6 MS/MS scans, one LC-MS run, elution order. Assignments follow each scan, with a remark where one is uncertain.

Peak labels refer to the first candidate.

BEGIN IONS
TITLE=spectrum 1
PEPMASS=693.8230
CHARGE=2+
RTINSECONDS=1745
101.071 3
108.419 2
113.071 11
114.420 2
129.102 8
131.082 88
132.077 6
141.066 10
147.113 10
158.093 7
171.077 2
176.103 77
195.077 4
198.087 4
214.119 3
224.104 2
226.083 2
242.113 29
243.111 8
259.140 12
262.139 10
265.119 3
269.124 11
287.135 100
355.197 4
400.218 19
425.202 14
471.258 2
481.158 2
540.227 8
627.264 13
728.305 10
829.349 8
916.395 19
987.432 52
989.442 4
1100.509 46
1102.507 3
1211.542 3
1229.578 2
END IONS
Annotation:
mz,ion
147.113,y1+
262.139,y2+
425.202,y3+
540.227,y4+
627.264,y5+
728.305,y6+
829.349,y7+
916.395,y8+
987.432,y9+
1100.509,y10+
287.135,b2+
400.218,b3+
471.258,b4+
129.102,y1-H2O+
1211.542,y11-NH3+
269.124,b2-H2O+
131.082,a1+
259.140,a2+
481.158,internal SDYD
101.071,Q immonium
Peptide call: (+57.02)-TQIASTTSDYDK
Estimated confidence: moderate

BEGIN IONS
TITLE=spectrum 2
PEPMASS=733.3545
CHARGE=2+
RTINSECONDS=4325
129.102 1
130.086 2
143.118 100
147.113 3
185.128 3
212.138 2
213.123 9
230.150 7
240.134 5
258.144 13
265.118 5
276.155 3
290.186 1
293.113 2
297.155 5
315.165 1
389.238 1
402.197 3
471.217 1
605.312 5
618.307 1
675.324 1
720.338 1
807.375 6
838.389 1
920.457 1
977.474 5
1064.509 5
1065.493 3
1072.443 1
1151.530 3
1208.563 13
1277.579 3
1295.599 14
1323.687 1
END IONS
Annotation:
mz,ion
147.113,y1+
276.155,y2+
389.238,y3+
605.312,y5+
720.338,y6+
807.375,y7+
920.457,y8+
977.474,y9+
1064.509,y10+
1151.530,y11+
1208.563,y12+
1295.599,y13+
258.144,b2+
315.165,b3+
402.197,b4+
129.102,y1-H2O+
130.086,y1-NH3+
1277.579,y13-H2O+
240.134,b2-H2O+
297.155,b3-H2O+
471.217,b5-H2O+
143.118,a1+
230.150,a2+
Peptide call: (+57.02)-ISGSSGLSDSEIEK
Estimated confidence: moderate

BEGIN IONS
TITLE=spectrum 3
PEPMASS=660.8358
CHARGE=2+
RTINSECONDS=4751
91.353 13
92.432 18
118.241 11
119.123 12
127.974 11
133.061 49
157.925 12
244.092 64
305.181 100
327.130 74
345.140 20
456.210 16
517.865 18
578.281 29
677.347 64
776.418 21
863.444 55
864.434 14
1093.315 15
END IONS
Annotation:
mz,ion
305.181,y2+
578.281,y5+
677.347,y6+
776.418,y7+
863.444,y8+
244.092,b2+
345.140,b3+
327.130,b3-H2O+
Peptide call: DQTLSVVGTDTK(+57.02)
Estimated confidence: weak
Not ruled out: DQTLSVVGTD(+57.02)TK (very weak)
The peaks do not settle the modification site.

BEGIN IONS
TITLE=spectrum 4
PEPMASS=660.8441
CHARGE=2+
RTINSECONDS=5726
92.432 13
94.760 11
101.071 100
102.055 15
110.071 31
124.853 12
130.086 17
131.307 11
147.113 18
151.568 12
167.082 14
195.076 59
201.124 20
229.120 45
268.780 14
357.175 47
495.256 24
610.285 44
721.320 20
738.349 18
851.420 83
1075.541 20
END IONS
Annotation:
mz,ion
147.113,y1+
495.256,y4+
610.285,y5+
738.349,y6+
851.420,y7+
229.120,b2+
357.175,b3+
130.086,y1-NH3+
721.320,y6-NH3+
1075.541,y9-NH3+
201.124,a2+
101.071,Q immonium
102.055,E immonium
Peptide call: VEQILQN(+0.98)QGYK
Estimated confidence: strong
Matched intensity: 73% | Bonds covered: 7 of 10 | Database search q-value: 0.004 | Stretches of unproven order: V1-E2, Q8-Y10

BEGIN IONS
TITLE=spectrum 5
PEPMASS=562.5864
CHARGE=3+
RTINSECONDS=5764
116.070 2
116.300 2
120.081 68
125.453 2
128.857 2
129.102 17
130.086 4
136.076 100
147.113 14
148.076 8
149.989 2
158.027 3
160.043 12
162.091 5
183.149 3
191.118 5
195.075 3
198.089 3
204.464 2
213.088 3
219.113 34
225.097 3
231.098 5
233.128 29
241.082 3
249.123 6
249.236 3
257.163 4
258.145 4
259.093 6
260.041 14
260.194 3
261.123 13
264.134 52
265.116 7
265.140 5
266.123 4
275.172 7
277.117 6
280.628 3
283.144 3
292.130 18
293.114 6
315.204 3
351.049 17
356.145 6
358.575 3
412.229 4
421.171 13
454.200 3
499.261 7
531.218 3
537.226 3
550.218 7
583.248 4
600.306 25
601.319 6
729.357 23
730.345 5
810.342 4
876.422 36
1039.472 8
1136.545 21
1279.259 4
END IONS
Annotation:
mz,ion
147.113,y1+
275.172,y2+
412.229,y3+
499.261,y4+
600.306,y5+
729.357,y6+
876.422,y7+
1039.472,y8+
1136.545,y9+
292.130,b2+
421.171,b3+
550.218,b4+
810.342,b6+
129.102,y1-H2O+
130.086,y1-NH3+
257.163,y2-H2O+
258.145,y2-NH3+
264.134,a2+
213.088,internal ET-H2O
225.097,internal SH
231.098,internal ET
233.128,internal PY-CO
241.082,internal EE-H2O
249.123,internal FE-CO
259.093,internal EE
261.123,internal PY
266.123,internal HQ
277.117,internal FE
293.114,internal YE
356.145,internal EEP
120.081,F immonium
136.076,Y immonium
Peptide call: (+57.02)-AYEEPYFETSHQK
Estimated confidence: moderate

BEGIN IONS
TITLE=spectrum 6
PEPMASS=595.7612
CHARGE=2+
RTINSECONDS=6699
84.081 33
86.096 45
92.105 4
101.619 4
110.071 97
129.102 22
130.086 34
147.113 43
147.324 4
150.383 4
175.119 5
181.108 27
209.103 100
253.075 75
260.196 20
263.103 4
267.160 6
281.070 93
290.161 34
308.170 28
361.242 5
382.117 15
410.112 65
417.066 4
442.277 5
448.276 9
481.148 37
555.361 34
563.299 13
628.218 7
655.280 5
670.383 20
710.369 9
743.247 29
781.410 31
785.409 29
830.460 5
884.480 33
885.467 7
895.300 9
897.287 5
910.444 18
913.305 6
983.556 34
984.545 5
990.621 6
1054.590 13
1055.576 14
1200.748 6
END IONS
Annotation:
mz,ion
147.113,y1+
260.196,y2+
361.242,y3+
448.276,y4+
563.299,y5+
710.369,y6+
781.410,y7+
910.444,y8+
281.070,b2+
410.112,b3+
481.148,b4+
628.218,b5+
743.247,b6+
129.102,y1-H2O+
130.086,y1-NH3+
913.305,b8-H2O+
253.075,a2+
382.117,a3+
263.103,internal FD
84.081,K-NH3 immonium
86.096,L/I immonium
110.071,H immonium
Peptide call: C(+39.99)HEAFDSTLK
Estimated confidence: moderate

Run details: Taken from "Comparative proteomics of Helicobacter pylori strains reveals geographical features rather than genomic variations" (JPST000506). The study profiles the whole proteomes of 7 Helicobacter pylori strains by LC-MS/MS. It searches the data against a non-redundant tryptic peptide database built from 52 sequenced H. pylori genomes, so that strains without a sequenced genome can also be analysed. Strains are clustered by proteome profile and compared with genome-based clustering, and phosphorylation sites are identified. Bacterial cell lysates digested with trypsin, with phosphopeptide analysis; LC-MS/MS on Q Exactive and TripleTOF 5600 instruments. Sample details: organism: Helicobacter pylori. Peptides were produced with trypsin as the protease.